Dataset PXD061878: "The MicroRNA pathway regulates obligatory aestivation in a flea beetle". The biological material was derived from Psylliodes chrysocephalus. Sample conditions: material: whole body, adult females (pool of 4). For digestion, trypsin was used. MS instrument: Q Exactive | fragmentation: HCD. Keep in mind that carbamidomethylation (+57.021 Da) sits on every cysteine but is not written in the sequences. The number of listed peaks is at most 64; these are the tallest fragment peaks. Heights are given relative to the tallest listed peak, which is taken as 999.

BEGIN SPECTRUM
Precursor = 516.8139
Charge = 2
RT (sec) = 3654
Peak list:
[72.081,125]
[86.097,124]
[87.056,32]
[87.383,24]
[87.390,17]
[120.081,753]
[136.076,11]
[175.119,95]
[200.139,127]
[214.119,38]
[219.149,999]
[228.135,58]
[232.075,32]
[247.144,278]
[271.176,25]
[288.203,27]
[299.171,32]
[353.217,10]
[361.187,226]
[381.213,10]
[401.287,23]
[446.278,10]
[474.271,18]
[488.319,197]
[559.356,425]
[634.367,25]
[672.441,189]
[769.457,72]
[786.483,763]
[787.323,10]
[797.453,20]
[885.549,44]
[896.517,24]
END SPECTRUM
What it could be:
* FVNLASLIR (almost certain)
Chemical formula: C48H81N13O12; Precursor mass error: +0.5 ppm; Matched intensity: 96%; Bonds covered: 8 of 8; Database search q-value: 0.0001; Protein: Vitellogenin (PSYICH_LOCUS4159, A0A9P0GA57); Location: 450-458; Protein's organism: Psylliodes chrysocephalus; Precursor neutral mass: 1031.613 Da; Order not shown by the fragments: none
Ion assignments: 175.119 = y1 +R; 288.203 = y2 +I; 401.287 = y3 +L; 488.319 = y4 +S; 559.356 = y5 +A; 672.441 = y6 +L; 786.483 = y7 +N; 885.549 = y8 +V; 247.144 = b2 +FV; 361.187 = b3 +N; 474.271 = b4 +L; 271.176 = y2-NH3; 769.457 = y7-NH3; 219.149 = a2; 446.278 = a4; 200.139 = internal NL-CO; 214.119 = internal VN; 228.135 = internal NL; 299.171 = internal NLA; 72.081 = imm(V); 86.097 = imm(L/I); 87.056 = imm(N); 120.081 = imm(F)